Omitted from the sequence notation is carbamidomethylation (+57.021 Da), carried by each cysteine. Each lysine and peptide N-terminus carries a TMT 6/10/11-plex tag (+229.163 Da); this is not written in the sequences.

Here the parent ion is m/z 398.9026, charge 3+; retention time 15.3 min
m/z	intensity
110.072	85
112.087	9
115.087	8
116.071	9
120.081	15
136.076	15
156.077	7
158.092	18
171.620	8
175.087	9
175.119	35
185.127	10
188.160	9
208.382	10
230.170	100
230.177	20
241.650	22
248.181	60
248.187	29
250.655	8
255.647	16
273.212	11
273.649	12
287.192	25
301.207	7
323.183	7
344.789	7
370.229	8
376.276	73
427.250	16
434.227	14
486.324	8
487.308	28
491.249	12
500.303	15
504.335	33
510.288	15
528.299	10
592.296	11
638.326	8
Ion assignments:
| m/z | ion |
|---|---|
| 230.170 | tag ion |
| 287.192 | b1 |
| 370.229 | b2-CH4SO |
| 376.276 | y1 |
| 427.250 | b3-CH4SO |
| 434.227 | b2 |
| 486.324 | y2-H2O |
| 487.308 | y2-NH3 |
| 491.249 | b3 |
| 504.335 | y2 |
| 528.299 | b4-CH4SO |
| 592.296 | b4 |
Likeliest peptide: GM[+15.9949]GTVQK
ID confidence: 99%
Also possible: none
Mods: oxidation on M2; Matched intensity: 41%; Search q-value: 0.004; Protein: Large ribosomal subunit protein eL21 (RPL21, P46778); Protein positions: 44-50; Species: Homo sapiens; Measured neutral mass: 1193.686 Da; Stretches of unproven order: none

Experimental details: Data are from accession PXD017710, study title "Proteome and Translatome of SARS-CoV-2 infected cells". The sample was taken from Homo sapiens. The sample: run type: fraction series; material: cells; fraction: 6. Cleaved with trypsin. Measured on Q Exactive HF (HCD).